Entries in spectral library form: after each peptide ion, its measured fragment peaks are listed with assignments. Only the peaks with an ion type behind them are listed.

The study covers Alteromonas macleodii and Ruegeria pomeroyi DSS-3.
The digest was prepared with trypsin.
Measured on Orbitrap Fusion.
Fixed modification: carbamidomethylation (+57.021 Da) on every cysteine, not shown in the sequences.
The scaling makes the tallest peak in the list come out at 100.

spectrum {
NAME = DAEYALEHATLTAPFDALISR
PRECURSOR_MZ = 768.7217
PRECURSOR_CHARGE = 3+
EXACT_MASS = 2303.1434
159.076 , 26.3 [a2]
169.097 , 5.2 [internal AP]
175.119 , 15.7 [y1]
187.071 , 36.9 [b2]
201.123 , 10.7 [internal IS]
245.127 , 8.9 [y2-NH3]
262.150 , 8.2 [y2]
288.118 , 2.9 [a3]
316.113 , 27.2 [b3]
360.155 , 14.8 [internal PFD]
375.234 , 9.2 [y3]
431.191 , 8.1 [internal APFD]
459.755 , 33.6 [y8 2+]
488.319 , 6.3 [y4]
544.276 , 6.4 [internal PFDAL]
550.210 , 3.3 [b5]
559.355 , 40.7 [y5]
674.383 , 30.3 [y6]
748.395 , 6.0 [y14-NH3 2+]
821.451 , 21.3 [y7]
918.503 , 100.0 [y8]
929.394 , 8.1 [b8]
989.545 , 16.4 [y9]
1000.438 , 9.0 [b9]
1083.472 , 11.3 [b10-H2O]
1090.583 , 14.9 [y10]
1101.477 , 15.4 [b10]
1297.601 , 9.4 [b12-H2O]
1298.607 , 10.7 [b12-H2O M+1]
1304.712 , 5.4 [y12]
1305.723 , 5.5 [y12 M+1]
}
Posterior probability: 99%

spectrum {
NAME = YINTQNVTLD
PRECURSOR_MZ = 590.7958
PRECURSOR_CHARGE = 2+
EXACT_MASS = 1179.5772
247.128 , 64.3 [y2]
249.159 , 100.0 [a2]
277.156 , 31.8 [b2]
297.156 , 22.9 [internal NVT-H2O]
315.165 , 9.0 [internal NVT]
326.146 , 11.0 [internal NTQ-H2O]
342.177 , 9.6 [internal QNV]
344.155 , 18.7 [internal NTQ]
391.199 , 15.5 [b3]
458.198 , 12.1 [internal NTQN]
474.233 , 10.4 [b4-H2O]
492.244 , 10.9 [b4]
620.303 , 18.4 [b5]
716.339 , 9.3 [b6-H2O]
717.326 , 10.3 [b6-NH3]
734.345 , 29.1 [b6]
816.389 , 9.6 [b7-NH3]
817.396 , 10.0 [b7-NH3 M+1]
}
Posterior probability: 99%